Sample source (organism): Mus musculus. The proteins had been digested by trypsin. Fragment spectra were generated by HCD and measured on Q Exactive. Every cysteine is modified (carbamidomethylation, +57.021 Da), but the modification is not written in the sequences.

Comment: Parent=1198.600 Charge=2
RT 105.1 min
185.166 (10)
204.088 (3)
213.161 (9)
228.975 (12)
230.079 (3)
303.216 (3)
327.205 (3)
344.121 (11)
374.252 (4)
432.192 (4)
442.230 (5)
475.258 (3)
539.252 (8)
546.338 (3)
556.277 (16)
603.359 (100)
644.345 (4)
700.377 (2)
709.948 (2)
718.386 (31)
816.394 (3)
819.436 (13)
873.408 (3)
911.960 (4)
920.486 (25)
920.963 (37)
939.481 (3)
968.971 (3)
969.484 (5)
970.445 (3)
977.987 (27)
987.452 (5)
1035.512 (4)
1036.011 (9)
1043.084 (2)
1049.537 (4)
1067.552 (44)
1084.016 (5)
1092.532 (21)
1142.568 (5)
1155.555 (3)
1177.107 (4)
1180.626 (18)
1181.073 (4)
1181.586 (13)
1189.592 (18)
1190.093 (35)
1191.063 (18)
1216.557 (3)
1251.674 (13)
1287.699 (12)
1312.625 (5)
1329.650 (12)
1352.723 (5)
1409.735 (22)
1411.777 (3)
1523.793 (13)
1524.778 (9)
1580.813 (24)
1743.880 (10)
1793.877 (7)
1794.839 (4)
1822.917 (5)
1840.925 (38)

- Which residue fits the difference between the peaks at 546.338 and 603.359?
  The gap is 57.021, which matches glycine (G), residue mass 57.021.

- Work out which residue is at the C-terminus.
  Residue: lysine (K).

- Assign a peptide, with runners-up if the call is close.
  IVNDNPYGNGTAIFTTN[Deamidated]GATARK (0.99)

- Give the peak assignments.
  {"303.216": "y2", "374.252": "y3", "546.338": "y5", "603.359": "y6", "718.386": "y7", "819.436": "y8", "920.486": "y9", "1067.552": "y10", "1180.626": "y11", "1251.674": "y12", "1352.723": "y13", "1409.735": "y14", "1523.793": "y15", "1580.813": "y16", "1743.880": "y17", "1840.925": "y18", "920.963": "y18(2+)", "977.987": "y19(2+)", "1035.512": "y20(2+)", "1092.532": "y21(2+)", "213.161": "b2", "327.205": "b3", "442.230": "b4", "556.277": "b5", "816.394": "b7", "873.408": "b8", "987.452": "b9", "1216.557": "b12", "1329.650": "b13", "700.377": "y7-H2O", "1049.537": "y10-H2O", "1822.917": "y18-H2O", "911.960": "y18-H2O(2+)", "968.971": "y19-H2O(2+)", "969.484": "y19-NH3(2+)", "1084.016": "y21-NH3(2+)", "539.252": "b5-NH3", "970.445": "b9-NH3", "1312.625": "b13-NH3", "185.166": "a2", "1189.592": "p-H2O(2+)", "1190.093": "p-NH3(2+)", "230.079": "internal-ND", "344.121": "internal-NDN", "432.192": "internal-NPYG", "1036.011": "y20(2+) isotope"}